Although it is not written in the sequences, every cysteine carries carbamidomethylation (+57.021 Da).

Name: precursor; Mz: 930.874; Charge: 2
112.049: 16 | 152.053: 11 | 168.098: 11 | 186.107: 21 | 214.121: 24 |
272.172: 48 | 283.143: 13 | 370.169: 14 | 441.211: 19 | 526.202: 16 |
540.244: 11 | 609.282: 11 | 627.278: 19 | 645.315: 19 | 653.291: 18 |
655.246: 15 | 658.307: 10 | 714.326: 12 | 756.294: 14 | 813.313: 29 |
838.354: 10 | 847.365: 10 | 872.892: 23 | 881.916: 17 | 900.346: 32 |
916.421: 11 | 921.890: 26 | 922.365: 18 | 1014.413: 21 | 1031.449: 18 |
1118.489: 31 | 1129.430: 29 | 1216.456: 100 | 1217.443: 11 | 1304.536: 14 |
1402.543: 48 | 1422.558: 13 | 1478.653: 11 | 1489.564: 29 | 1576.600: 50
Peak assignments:
mz,ion
214.121,b3
272.172,y2
441.211,b6-H2O
526.202,y4
627.278,b7-H2O
655.246,y5
658.307,y6-H3PO4
714.326,b8-H2O
756.294,y6
813.313,y7
847.365,b9
900.346,y8
916.421,y9-H3PO4
922.365,precursor-NH3++
1031.449,y10-H3PO4
1118.489,y11-H3PO4
1129.430,y10
1216.456,y11
1304.536,y12-H3PO4
1402.543,y12
1422.558,b15
1489.564,y13
1576.600,y14
Putative IDs:
  AAAASSWSDNSGTESS(ph)PR - 95%
Explained intensity: 70%; Backbone bonds with an ion: 14 of 17; Precursor neutral mass: 1859.733 Da; Stretches of unproven order: P17-R18

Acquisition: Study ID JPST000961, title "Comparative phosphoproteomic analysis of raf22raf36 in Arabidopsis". Sampled organism(s): Arabidopsis thaliana. Cleaved with trypsin. Recorded on TripleTOF 5600.